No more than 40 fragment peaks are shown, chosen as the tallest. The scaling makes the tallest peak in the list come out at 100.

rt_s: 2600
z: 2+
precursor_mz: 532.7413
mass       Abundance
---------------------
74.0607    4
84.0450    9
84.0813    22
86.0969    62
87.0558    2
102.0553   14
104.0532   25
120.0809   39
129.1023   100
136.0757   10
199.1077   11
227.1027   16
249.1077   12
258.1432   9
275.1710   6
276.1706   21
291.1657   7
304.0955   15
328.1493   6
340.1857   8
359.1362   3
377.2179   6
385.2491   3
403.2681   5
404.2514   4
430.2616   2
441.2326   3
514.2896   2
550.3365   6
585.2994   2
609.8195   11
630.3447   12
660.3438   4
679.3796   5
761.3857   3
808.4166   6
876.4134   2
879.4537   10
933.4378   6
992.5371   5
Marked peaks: 291.1657 y3 +SGK | 404.2514 y4 +L | 630.3447 y6 +PE | 761.3857 y7 +M | 876.4134 y8 +D | 933.4378 y9 +G | 304.0955 b3 +MGD | 129.1023 y1-H2O | 258.1432 y5-H2O^2+ | 340.1857 internal PEL | 84.0450 imm. E-H2O | 84.0813 imm. K-NH3 | 86.0969 imm. L/I | 102.0553 imm. E | 104.0532 imm. M
Interpretation: MGDMPELSGK [99%]
Formula: C43H73N11O16S2
Cleavages seen: 6 of 9
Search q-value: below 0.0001
Source protein: Upstream-binding protein 1 (Ubp1, Q811S7)
Residues: 102-111
Neutral mass: 1063.468 Da

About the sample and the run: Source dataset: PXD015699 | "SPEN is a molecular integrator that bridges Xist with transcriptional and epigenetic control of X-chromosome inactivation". Sampled organism(s): Mus musculus. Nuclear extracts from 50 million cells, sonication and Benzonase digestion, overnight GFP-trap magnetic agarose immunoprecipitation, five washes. Sample conditions: material: nuclear extract; extract: GFP-trap immunoprecipitate. The digesting enzyme was trypsin. How were the spectra acquired? On Q Exactive HF-X, using HCD.